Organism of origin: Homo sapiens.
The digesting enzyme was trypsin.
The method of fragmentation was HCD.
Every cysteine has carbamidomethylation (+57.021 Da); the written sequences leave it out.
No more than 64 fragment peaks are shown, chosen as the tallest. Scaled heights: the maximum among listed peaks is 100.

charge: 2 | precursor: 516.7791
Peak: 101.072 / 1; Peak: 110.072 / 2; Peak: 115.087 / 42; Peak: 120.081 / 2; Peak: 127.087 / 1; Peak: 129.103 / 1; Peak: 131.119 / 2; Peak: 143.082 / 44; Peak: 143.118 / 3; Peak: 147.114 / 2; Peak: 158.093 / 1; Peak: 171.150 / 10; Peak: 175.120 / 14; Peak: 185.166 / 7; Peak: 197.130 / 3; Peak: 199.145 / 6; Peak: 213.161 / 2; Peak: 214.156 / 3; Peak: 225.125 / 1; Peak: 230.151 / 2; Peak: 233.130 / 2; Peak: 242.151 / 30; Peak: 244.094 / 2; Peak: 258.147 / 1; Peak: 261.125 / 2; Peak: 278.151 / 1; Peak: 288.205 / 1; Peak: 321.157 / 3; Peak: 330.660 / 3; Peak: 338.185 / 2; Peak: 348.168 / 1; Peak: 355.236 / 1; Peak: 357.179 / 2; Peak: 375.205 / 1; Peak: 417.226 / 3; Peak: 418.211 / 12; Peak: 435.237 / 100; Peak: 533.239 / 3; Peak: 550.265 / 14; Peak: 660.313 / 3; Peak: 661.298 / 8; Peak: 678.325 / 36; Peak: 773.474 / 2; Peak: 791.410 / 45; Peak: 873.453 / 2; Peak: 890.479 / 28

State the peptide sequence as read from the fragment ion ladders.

A neutral mass of 1031.544 Da follows from the precursor at m/z 516.7791 with charge 2+.

y series (read from the C-terminus; start 19.018, water plus a proton):
y1 175.120: +156.102 = R
y2 338.185: +163.065 = Y
y3 435.237: +97.052 = P
y4 550.265: +115.028 = D
y5 678.325: +128.060 = Q
y6 791.410: +113.085 = L/I
y7 890.479: +99.069 = V
Last y ion to whole peptide (MH+): 142.07 = a mass that would fit A + A

The b series is read from the N-terminus and starts from a proton (1.007):
b? 143.082: +142.075 = a mass that would fit A + A
b? 242.151: +99.069 = V
b? 355.236: +113.085 = L/I

Putting the steps together: (142.075 Da)VLQDPYR. This is not a full sequence. Any L could be I.

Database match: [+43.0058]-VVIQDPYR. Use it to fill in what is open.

- [+43.0058]-V: calculated 142.074, observed 142.075
Whole peptide: calculated 1031.540 Da, measured 1031.544.

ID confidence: very strong, 99%
Ions assigned:
175.120 → y1 +R
338.185 → y2 +Y
435.237 → y3 +P
550.265 → y4 +D
678.325 → y5 +Q
791.410 → y6 +I
890.479 → y7 +V
143.082 → b1 +[+43.0058]-V
242.151 → b2 +V
355.236 → b3 +I
158.093 → y1-NH3
321.157 → y2-NH3
417.226 → y3-H2O
418.211 → y3-NH3
533.239 → y4-NH3
660.313 → y5-H2O
661.298 → y5-NH3
330.660 → y5-H2O^2
873.453 → y7-NH3
115.087 → a1
214.156 → a2
185.166 → VI-CO internal
213.161 → VI internal
233.130 → PY-CO internal
244.094 → QD internal
261.125 → PY internal
357.179 → IQD internal
101.072 → imm. Q